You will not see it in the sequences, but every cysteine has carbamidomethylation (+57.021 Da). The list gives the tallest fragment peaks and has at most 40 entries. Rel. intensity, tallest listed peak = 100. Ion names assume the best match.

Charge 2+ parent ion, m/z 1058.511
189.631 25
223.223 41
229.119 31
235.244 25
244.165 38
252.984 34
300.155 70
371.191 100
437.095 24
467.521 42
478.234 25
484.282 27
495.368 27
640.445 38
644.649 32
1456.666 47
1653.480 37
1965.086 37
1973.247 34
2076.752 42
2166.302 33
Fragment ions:
244.17 → y2+ +PK
229.12 → b2+ +DL
300.16 → b3+ +A
371.19 → b4+ +A
484.28 → b5+ +I
Proposed peptides:
1. DLAAILAM[+15.9949]YSDDIEFTSPK, probability 90%
PTMs: oxidation on M8; Explained intensity: 33%; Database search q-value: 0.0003; Protein: SnoaL-like domain-containing protein (NVIE_025250, A0A060HNS6); Residues: 24-42; Organism: Nitrososphaera viennensis; Order not fixed by the main ion series: D1-L2, L6-S17, P18-K19

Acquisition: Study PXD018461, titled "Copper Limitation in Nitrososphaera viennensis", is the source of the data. Origin (species): Nitrososphaera viennensis EN76. Recorded for this sample: strain: EN76; material: cells; treatment: copper limitation (TETA chelator); time: 13 days; extract: TRIzol protein extract. Digestion was done with trypsin. MS instrument: Q Exactive Plus. The peak lists were processed by MaxQuant, which moves fragments of known charge to their 1+ m/z.